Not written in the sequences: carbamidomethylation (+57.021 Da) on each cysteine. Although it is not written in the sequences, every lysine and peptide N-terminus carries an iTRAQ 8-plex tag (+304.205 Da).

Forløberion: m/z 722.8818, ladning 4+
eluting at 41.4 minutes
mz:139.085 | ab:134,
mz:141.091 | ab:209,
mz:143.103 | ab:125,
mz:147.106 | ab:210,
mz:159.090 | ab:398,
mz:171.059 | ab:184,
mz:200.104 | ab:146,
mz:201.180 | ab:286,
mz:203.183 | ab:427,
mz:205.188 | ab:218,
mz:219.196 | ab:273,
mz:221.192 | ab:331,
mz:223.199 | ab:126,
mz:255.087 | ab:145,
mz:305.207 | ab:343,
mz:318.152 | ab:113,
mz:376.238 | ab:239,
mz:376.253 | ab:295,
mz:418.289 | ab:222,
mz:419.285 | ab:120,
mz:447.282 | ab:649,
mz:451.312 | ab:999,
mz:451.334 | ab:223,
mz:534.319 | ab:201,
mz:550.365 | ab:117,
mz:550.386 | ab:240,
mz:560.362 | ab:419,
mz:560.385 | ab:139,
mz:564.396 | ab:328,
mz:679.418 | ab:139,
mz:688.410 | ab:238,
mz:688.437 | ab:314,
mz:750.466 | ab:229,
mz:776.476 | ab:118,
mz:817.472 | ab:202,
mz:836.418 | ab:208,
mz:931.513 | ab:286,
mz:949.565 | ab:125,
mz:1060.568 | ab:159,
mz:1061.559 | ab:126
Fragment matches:
  451.312 y1 +K
  550.386 y2 +V
  679.418 y3 +E
  750.466 y4 +A
  949.565 y6 +AQ
  376.253 b1 +A
  447.282 b2 +A
  560.362 b3 +L
  688.437 b4 +Q
  817.472 b5 +E
  931.513 b6 +N
  1060.568 b7 +E
  419.285 a2
  200.104 int. AQ
Matches:
  AALQENECLLASSTFAQAEVK (confident)
Molecular formula: C111[13C]14H206N32[15N]2O41S
Calculated mass: 2887.5211 Da
Explained intensity: 43%
Bonds covered: 12 of 20
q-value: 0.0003
Species: Mus musculus
Observed mass: 2887.498 Da

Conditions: Organism of origin: Mus musculus. Sample details: material: cultured fibroblast cells; time: 24 h treatment; medium: DMEM with 10% fetal bovine serum; mixed in run: normal NIH-3T3 and Ras-transformed NIH-3T3 cells treated with vehicle (DMSO), geldanamycin, PU-H71 or pochoxime A. Digestion enzyme: trypsin. Source instrument: TripleTOF 5600.